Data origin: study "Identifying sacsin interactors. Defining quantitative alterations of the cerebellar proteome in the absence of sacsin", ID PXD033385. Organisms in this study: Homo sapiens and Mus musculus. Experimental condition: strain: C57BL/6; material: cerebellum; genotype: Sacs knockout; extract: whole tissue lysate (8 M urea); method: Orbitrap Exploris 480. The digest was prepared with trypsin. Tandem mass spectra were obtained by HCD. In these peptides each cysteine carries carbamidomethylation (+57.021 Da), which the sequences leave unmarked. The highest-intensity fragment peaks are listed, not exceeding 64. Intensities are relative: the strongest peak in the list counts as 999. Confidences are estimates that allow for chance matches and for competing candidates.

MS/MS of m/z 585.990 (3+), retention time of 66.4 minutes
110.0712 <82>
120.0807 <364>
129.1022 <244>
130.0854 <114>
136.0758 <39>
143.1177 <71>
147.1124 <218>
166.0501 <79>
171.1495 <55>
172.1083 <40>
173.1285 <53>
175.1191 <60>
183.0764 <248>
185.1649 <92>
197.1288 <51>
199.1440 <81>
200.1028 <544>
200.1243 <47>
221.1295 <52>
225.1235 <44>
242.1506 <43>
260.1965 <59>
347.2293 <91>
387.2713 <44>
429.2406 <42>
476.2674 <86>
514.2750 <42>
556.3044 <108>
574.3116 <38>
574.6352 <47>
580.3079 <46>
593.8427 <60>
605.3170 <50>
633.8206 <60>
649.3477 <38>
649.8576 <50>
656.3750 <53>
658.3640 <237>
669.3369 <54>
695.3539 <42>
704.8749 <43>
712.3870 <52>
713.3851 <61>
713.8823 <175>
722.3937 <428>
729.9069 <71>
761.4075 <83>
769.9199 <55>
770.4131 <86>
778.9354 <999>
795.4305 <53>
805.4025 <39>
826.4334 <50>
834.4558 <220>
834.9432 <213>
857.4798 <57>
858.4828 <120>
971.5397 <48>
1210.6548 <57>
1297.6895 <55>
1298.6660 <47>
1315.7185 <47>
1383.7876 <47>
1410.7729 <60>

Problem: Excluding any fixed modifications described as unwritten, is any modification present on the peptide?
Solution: Modifications to report: none.

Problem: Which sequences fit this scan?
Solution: AQLQEQLRALEESLK, secure

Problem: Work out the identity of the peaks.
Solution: 147.1124 -> y1 | 260.1965 -> y2 | 347.2293 -> y3 | 476.2674 -> y4 | 605.3170 -> y5 | 593.8427 -> y10 2+ | 1315.7185 -> y11 | 658.3640 -> y11 2+ | 722.3937 -> y12 2+ | 778.9354 -> y13 2+ | 200.1028 -> b2 | 129.1022 -> y1-H2O | 130.0854 -> y1-NH3 | 713.3851 -> y12-H2O 2+ | 713.8823 -> y12-NH3 2+ | 834.4558 -> y14-NH3 2+ | 183.0764 -> b2-NH3 | 172.1083 -> a2 | 242.1506 -> int(QL)

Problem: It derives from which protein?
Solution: Nuclear mitotic apparatus protein 1 (Numa1, E9Q7G0, Mus musculus), residues 692 to 706.

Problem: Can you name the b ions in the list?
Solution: b2.